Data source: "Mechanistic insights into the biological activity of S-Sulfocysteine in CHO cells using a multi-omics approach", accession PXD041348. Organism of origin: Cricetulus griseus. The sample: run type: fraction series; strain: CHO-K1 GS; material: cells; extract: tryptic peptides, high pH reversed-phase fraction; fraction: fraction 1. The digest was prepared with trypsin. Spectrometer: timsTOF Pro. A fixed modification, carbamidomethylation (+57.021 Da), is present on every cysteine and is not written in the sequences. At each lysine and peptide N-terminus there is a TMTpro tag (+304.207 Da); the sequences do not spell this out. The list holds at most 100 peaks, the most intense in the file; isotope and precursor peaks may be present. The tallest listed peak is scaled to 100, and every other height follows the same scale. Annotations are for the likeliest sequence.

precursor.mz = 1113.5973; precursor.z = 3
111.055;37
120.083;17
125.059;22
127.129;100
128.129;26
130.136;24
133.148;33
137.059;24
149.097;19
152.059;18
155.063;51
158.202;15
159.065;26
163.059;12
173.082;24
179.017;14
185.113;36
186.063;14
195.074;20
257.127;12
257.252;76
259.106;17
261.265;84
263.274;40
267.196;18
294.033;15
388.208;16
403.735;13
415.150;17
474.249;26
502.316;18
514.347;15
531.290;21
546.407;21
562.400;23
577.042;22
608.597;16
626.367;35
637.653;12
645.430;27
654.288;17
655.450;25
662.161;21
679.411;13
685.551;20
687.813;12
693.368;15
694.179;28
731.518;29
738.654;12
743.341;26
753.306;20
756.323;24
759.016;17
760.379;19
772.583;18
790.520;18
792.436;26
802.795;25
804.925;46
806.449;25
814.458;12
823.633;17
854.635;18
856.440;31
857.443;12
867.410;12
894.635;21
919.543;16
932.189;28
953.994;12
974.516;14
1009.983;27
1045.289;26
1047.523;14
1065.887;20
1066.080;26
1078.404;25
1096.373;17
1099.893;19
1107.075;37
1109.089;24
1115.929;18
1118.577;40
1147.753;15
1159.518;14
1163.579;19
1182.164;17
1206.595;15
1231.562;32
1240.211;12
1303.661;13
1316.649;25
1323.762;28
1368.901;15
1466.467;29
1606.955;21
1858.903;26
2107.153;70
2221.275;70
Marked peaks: tag reporter = 127.13, b19+ = 2221.28, y11+ = 1118.58, y6-H2O+ = 626.37, tag reporter = 133.15, b10+ = 1323.76, tag reporter = 128.13, b5+ = 806.45, tag reporter = 130.14, y5+ = 531.29, imm. F = 120.08, b6+ = 919.54, b4+ = 693.37, y10+ = 1047.52
Peptide call: SATEIIGSFLDSTSPLLAIAACTALGEIGR (about even)